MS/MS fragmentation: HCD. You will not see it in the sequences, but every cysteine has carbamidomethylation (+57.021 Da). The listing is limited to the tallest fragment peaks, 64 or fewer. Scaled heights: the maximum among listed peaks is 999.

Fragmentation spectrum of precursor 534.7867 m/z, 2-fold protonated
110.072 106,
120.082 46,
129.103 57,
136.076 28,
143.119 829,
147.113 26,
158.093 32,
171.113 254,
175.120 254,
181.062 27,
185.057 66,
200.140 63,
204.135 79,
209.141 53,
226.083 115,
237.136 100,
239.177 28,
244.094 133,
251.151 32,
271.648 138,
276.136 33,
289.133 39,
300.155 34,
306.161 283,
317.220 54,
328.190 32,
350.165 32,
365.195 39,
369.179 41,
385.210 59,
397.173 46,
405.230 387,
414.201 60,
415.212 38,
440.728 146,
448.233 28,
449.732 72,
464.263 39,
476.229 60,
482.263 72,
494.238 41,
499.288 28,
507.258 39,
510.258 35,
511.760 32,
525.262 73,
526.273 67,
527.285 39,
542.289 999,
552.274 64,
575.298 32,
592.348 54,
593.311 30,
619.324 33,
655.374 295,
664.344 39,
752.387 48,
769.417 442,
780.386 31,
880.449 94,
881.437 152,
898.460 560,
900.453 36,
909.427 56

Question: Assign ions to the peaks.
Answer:
| m/z | ion |
|---|---|
| 110.072 | Imm-H |
| 143.119 | a2 |
| 158.093 | y1-NH3 |
| 171.113 | b2 |
| 175.120 | y1 |
| 209.141 | int. HV-CO |
| 226.083 | int. EN-H2O |
| 237.136 | int. HV |
| 244.094 | int. EN |
| 251.151 | int. IH |
| 271.648 | y4++ |
| 289.133 | y2-NH3 |
| 300.155 | b3 |
| 306.161 | y2 |
| 328.190 | y5++ |
| 365.195 | int. NIH |
| 385.210 | y6++ |
| 397.173 | b4-NH3 |
| 405.230 | y3 |
| 414.201 | b4 |
| 440.728 | y7-H2O++ |
| 449.732 | y7++ |
| 464.263 | int. NIHV |
| 494.238 | int. ENIH |
| 499.288 | a5 |
| 510.258 | b5-NH3 |
| 525.262 | y4-NH3 |
| 526.273 | prec-NH3++ |
| 527.285 | b5 |
| 542.289 | y4 |
| 655.374 | y5 |
| 664.344 | b6 |
| 752.387 | y6-NH3 |
| 769.417 | y6 |
| 880.449 | y7-H2O |
| 881.437 | y7-NH3 |
| 898.460 | y7 |

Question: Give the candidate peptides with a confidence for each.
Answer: GIENIHVMR (confidence 99%)

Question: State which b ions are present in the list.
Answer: b2, b3, b4, b5 and b6.

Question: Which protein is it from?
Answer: Phosphatidylinositol-3,5-bisphosphate 3-phosphatase MTMR8 (MTMR8, Q96EF0), residues 272 to 280; number of other genes with the same peptide: 2.

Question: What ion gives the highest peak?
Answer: You are looking at y4 at m/z 542.289, which corresponds to the last 4 residues (HVMR), charge 1+.

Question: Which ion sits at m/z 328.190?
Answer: The ion y5++ accounts for m/z 328.190: the last 5 residues (IHVMR), charge 2+.